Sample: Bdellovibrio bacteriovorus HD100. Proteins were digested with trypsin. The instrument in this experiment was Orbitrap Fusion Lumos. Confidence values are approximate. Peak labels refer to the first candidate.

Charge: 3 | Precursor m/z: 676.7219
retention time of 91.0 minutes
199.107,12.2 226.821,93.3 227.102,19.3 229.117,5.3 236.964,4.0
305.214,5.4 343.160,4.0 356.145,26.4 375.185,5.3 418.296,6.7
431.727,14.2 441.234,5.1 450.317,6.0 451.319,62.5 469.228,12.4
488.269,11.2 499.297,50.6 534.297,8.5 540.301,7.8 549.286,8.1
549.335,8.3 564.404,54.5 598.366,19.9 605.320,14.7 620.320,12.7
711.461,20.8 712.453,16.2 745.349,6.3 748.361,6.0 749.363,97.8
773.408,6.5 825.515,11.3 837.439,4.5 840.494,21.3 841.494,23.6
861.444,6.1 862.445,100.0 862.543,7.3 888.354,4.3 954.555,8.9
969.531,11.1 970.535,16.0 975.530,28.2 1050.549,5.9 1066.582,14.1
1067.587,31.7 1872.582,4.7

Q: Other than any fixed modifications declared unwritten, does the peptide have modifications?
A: Yes, this peptide carries a TMTpro tag on the N-terminus and a TMTpro tag on K12.

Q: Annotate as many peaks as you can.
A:
b5 862.445
b4 749.363
y1 451.319
y2 564.404
b6 975.530
b3 620.320
y4 825.515
y5 954.555
b2 549.286
whole tag 305.214
int. VE 229.117
int. VEN 343.160

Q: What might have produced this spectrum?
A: [TMTpro]-EDAELIVENFLK[TMTpro] (99%)

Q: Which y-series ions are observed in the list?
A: y1, y2, y4 and y5.

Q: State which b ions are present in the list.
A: b2, b3, b4, b5 and b6.

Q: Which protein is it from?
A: NADPH-dependent FMN reductase-like domain-containing protein (Bd3619, Q6MHD1), residues 154 to 165.